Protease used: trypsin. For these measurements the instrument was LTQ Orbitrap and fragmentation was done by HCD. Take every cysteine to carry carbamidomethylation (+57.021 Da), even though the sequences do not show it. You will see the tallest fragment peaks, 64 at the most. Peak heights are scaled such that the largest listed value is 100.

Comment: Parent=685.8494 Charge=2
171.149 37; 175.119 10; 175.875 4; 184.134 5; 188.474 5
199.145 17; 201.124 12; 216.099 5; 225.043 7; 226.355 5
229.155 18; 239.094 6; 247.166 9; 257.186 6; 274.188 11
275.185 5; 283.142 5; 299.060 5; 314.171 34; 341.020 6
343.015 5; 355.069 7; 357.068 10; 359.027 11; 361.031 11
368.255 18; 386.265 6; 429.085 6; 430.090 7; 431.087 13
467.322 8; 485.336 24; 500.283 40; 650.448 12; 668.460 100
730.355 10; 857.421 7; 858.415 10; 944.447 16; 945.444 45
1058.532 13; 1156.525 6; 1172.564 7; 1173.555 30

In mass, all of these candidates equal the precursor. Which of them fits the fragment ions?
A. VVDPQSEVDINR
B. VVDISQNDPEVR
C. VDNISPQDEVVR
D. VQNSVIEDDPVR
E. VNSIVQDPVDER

Answer: B (VVDISQNDPEVR). Matched ions (b and y): 4 for A, 8 for B, 2 for C, 2 for D and 1 for E.

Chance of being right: 0.99
Peak labels: 171.149 is a2 | 175.119 is y1 | 199.145 is b2 | 274.188 is y2 | 314.171 is b3 | 500.283 is y4 | 857.421 is y7 | 944.447 is y8 | 1172.564 is y10